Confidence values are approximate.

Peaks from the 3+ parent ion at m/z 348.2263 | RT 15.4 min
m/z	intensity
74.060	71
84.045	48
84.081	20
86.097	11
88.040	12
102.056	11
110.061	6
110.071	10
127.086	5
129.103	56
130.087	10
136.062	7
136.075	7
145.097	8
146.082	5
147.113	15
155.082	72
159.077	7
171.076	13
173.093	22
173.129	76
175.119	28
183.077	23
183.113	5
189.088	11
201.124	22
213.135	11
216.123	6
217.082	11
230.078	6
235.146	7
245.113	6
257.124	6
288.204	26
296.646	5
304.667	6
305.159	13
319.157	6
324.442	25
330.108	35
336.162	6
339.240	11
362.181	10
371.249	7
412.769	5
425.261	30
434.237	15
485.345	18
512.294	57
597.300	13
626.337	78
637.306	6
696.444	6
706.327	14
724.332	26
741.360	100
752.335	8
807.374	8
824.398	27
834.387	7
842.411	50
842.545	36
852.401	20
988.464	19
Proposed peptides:
  TVTGAKPLKK, fairly high
PTMs: none | Formula: C47H87N13O13 | Calculated mass: 1041.6546 Da | Explained intensity: 27% | Bonds covered: 4 of 9 | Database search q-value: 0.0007 | Protein match: Kinesin-like protein KIF22 (KIF22, Q14807) | Position in protein: 519-528
Peak labels: 147.113 y1+, 74.060 y1++, 485.345 y4+, 371.249 y7++, 842.545 y8+, 201.124 b2+, 129.103 y1-H2O+, 130.087 y1-NH3+, 412.769 y8-H2O++, 183.113 b2-H2O+, 173.129 a2+, 339.240 internal-KPL, 84.081 Imm-K-NH3, 86.097 Imm-L/I

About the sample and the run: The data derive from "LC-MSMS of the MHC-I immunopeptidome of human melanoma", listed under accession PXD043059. The biological source of the sample is Homo sapiens. Recorded for this sample: extract: MHC class I immunoprecipitated peptides. The peptides went into the measurement without being digested by a protease. MS/MS acquired on orbitrap.